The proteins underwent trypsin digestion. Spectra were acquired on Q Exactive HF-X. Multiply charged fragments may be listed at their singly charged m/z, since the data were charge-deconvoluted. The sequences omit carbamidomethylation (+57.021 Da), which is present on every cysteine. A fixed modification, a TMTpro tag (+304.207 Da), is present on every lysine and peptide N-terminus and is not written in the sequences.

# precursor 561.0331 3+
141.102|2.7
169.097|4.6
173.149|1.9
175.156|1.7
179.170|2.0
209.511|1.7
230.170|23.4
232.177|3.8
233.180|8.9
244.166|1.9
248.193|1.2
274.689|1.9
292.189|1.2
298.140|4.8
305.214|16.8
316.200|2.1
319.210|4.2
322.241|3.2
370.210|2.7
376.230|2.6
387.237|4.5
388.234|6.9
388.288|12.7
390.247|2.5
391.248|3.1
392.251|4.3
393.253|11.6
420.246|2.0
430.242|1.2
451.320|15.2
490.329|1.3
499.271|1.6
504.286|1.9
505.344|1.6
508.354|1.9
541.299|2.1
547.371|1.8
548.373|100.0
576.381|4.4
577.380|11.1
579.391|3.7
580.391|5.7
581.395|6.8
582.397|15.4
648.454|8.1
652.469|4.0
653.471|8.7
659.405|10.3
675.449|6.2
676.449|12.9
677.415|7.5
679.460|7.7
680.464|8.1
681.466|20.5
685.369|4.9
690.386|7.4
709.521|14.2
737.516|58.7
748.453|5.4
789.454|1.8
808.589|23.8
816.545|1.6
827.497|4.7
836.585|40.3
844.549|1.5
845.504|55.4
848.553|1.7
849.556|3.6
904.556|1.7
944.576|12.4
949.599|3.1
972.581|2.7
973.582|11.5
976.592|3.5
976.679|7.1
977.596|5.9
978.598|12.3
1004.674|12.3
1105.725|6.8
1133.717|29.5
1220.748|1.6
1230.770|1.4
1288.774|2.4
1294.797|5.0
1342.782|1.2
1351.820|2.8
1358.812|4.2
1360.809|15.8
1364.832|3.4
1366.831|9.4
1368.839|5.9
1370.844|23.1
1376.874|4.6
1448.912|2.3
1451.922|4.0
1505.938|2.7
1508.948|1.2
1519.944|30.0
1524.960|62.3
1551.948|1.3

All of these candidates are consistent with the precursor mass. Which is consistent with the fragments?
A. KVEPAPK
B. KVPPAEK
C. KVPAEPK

C, peptide KVPAEPK.

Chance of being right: 99%
Fragment matches: 141.102 int. PA-CO, 169.097 int. PA, 274.689 y2^2+, 298.140 int. PAE, 305.214 whole tag, 451.320 y1, 548.373 y2, 659.405 y3-H2O, 677.415 y3, 709.521 a1, 737.516 b1, 748.453 y4, 808.589 a2, 827.497 y5-H2O, 836.585 b2, 845.504 y5, 944.576 y6, 976.679 a4, 1004.674 b4, 1105.725 a5, 1133.717 b5, 1230.770 b6